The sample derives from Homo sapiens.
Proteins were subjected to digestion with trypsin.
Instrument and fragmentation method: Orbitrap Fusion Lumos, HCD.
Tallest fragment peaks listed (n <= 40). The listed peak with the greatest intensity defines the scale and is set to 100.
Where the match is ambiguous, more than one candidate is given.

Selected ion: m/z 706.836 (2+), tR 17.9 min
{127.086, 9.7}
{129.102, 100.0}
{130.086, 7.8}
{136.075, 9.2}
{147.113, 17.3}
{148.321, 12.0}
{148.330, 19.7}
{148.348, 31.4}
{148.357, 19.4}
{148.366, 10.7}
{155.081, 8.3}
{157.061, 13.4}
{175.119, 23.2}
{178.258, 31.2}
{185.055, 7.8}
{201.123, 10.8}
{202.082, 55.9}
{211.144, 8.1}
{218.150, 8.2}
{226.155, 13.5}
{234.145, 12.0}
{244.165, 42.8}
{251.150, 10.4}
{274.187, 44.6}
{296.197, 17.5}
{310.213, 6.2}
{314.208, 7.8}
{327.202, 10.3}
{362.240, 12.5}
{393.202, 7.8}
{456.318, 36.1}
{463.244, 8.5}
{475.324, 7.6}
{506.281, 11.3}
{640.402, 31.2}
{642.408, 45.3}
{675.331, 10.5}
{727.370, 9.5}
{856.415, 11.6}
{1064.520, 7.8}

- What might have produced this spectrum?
  SNFSNSADDIKSK
How sure: 99%
Runners-up: none

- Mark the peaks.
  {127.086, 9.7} n/a
{129.102, 100.0} y1-H2O
{130.086, 7.8} y1-NH3
{136.075, 9.2} n/a
{147.113, 17.3} y1
{148.321, 12.0} n/a
{148.330, 19.7} n/a
{148.348, 31.4} n/a
{148.357, 19.4} n/a
{148.366, 10.7} n/a
{155.081, 8.3} n/a
{157.061, 13.4} n/a
{175.119, 23.2} n/a
{178.258, 31.2} n/a
{185.055, 7.8} b2-NH3
{201.123, 10.8} n/a
{202.082, 55.9} b2
{211.144, 8.1} n/a
{218.150, 8.2} n/a
{226.155, 13.5} n/a
{234.145, 12.0} y2
{244.165, 42.8} n/a
{251.150, 10.4} n/a
{274.187, 44.6} n/a
{296.197, 17.5} n/a
{310.213, 6.2} n/a
{314.208, 7.8} n/a
{327.202, 10.3} n/a
{362.240, 12.5} y3
{393.202, 7.8} n/a
{456.318, 36.1} n/a
{463.244, 8.5} n/a
{475.324, 7.6} y4
{506.281, 11.3} n/a
{640.402, 31.2} n/a
{642.408, 45.3} n/a
{675.331, 10.5} n/a
{727.370, 9.5} n/a
{856.415, 11.6} n/a
{1064.520, 7.8} y10

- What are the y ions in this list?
  y1, y2, y3, y4 and y10.

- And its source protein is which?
  Chromobox protein homolog 5 (CBX5, P45973), residues 92 to 104.

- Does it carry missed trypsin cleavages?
  1 missed: after K11.